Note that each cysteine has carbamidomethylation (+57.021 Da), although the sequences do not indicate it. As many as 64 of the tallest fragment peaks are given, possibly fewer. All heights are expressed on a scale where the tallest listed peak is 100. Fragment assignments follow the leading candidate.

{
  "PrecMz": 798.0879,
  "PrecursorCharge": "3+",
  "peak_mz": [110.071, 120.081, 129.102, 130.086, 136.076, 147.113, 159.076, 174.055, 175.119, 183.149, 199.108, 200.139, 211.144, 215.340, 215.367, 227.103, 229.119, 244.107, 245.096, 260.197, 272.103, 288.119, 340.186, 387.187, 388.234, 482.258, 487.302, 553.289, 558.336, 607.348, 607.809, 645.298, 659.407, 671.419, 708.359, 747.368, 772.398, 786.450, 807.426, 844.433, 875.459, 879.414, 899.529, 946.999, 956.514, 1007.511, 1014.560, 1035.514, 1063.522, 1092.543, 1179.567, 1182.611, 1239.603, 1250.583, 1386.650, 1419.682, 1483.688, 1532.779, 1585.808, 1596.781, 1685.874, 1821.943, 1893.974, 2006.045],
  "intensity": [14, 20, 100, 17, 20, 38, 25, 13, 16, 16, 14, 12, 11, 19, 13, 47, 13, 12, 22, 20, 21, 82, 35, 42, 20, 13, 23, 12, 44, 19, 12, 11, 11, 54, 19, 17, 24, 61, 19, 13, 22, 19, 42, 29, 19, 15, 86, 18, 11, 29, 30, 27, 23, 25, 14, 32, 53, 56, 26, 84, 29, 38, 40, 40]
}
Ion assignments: 110.07 -> imm H, 159.08 -> b2, 175.12 -> y1, 200.14 -> AK internal, 229.12 -> EV internal, 288.12 -> b3, 387.19 -> b4, 388.23 -> y4, 482.26 -> b5-H2O, 487.30 -> y5, 553.29 -> b6-H2O, 558.34 -> y6, 607.35 -> y12++, 671.42 -> y7, 708.36 -> b7, 747.37 -> b15++, 786.45 -> y8, 807.43 -> b8, 899.53 -> y9, 947.00 -> y19++, 1007.51 -> b10, 1014.56 -> y10, 1179.57 -> b12, 1250.58 -> b13, 1585.81 -> y16, 1821.94 -> y18, 2006.05 -> y20
Interpretation: TGEVIAHVAEGDAKDIDLAVAAAR
ID confidence: 99%
Also possible: n/a
PTMs: none
Chemical formula: C102H170N30O36
Theoretical neutral mass: 2391.2394 Da
Bonds covered: 18 of 23
Protein match: Aldehyde dehydrogenase domain-containing protein (LOC100833155, I1GZ41)
Residues: 92-115
Precursor neutral mass: 2391.242 Da
Residues the ladder does not order: T1-G2, A9-E10, G11-D12

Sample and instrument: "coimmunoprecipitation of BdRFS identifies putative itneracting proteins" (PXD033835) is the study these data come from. Taxonomy: Brachypodium distachyon. Sample conditions: material: leaf; health: healthy; extract: co-immunoprecipitation eluate, in-gel trypsin digest. Digestion of the proteins employed trypsin. Spectra were acquired on Q Exactive HF. Fragment m/z values are singly charged equivalents where a charge could be assigned, and as recorded otherwise.